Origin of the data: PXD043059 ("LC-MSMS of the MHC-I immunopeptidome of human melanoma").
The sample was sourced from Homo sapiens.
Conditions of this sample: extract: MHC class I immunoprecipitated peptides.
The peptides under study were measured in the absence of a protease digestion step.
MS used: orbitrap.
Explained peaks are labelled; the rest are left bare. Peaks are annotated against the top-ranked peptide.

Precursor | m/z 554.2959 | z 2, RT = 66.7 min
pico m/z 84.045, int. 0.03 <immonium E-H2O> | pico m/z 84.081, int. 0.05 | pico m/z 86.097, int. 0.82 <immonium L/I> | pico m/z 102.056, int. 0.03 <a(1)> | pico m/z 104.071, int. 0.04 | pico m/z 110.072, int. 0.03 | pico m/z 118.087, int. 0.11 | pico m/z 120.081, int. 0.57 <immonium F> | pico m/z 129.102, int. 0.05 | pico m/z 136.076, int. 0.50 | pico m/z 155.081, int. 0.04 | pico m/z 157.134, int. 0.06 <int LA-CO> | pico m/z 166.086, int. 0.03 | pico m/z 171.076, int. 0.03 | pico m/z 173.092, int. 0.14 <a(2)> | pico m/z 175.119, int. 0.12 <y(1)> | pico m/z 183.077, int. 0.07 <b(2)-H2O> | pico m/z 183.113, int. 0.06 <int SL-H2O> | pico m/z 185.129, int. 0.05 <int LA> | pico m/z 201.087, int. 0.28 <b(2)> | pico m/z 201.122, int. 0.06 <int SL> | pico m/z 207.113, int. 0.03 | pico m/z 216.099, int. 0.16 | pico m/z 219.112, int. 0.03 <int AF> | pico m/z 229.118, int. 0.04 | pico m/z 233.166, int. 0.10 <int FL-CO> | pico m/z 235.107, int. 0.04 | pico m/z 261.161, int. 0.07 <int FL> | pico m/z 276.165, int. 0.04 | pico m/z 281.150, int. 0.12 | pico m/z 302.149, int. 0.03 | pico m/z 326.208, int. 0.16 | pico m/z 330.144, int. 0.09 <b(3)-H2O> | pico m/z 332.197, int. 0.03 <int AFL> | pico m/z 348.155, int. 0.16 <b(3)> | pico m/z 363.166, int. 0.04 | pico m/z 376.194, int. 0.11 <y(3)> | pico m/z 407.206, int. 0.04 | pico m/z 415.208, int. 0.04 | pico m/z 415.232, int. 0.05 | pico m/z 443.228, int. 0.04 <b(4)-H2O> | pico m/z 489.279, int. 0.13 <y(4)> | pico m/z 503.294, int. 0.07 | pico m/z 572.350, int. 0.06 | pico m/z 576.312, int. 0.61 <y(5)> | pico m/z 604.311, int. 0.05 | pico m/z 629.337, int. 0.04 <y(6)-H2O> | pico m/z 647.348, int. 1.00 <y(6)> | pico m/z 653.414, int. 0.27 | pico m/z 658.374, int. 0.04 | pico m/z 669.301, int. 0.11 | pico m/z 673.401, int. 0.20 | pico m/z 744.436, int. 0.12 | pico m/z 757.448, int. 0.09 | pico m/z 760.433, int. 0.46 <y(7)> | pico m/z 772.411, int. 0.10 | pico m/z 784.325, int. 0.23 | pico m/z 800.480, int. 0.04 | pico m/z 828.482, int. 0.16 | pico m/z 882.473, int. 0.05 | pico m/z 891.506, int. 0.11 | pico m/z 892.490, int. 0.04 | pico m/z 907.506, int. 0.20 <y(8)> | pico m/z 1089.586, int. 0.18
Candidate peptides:
1. EAFLASLSNR, 0.99
Monoisotopic mass: 1106.5720 Da | Error: +4.7 ppm | Matched intensity: 60% | Bond coverage: 7 of 9 | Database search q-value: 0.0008 | Protein match: Phosphatidylinositol 4-kinase alpha (PI4KA, P42356) | Position in protein: 589-598 | Neutral mass: 1106.577 Da | Order not shown by the fragments: E1-A2, S8-N9